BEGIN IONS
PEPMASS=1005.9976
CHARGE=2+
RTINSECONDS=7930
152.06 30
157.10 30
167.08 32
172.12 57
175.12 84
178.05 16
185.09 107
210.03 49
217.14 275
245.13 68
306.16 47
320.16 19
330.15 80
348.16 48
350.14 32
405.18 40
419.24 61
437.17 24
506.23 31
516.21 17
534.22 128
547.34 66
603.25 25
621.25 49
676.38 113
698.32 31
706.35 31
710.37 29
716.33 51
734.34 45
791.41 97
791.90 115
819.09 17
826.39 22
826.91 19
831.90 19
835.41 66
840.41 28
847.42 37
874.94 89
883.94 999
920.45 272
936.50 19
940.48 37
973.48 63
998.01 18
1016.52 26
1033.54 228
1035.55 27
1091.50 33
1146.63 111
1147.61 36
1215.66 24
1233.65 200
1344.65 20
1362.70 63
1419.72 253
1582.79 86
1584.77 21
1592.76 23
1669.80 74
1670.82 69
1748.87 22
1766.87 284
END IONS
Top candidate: MIPSYGESLIEDEKLMR (confidence 99%)
PTMs: none
Molecular formula: C87H143N21O29S2
Calculated mass: 2009.9802 Da
Mass error: +0.2 ppm
Explained intensity: 85%
Cleavages seen: 16 of 16
Precursor neutral mass: 2009.981 Da
Order not fixed by the main ion series: none
Assignments:
ion	m/z
y15²⁺	883.94
y15	1766.87
a2	217.14
y7	920.45
y12	1419.72
y8	1033.54
y10	1233.65
internal PSYGE	534.22
y13²⁺	791.90
y5	676.38
y9	1146.63
internal PS	185.09
y6	791.41
y15-H2O²⁺	874.94
y13	1582.79
y1	175.12
internal PSY-H2O	330.15
y14	1669.80
b2	245.13
y14²⁺	835.41
y4	547.34
y11	1362.70
y3	419.24
internal PSYGES	621.25
internal PSY	348.16
y2	306.16
internal PSYG	405.18
y16²⁺	940.48
internal YGE	350.14
internal PS-H2O	167.08
internal PS-CO	157.10
y12²⁺	710.37
y8-NH3	1016.52
internal SYGE	437.17
y10-H2O	1215.66
b14	1592.76
y15-H2O	1748.87
y14-H2O²⁺	826.39
y14-NH3²⁺	826.91

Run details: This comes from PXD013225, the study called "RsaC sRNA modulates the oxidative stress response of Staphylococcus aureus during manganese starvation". Organism of origin: Staphylococcus aureus. The sample: material: cytoplasmic proteins; method: label-free nanoLC-MS/MS. Digestion: trypsin.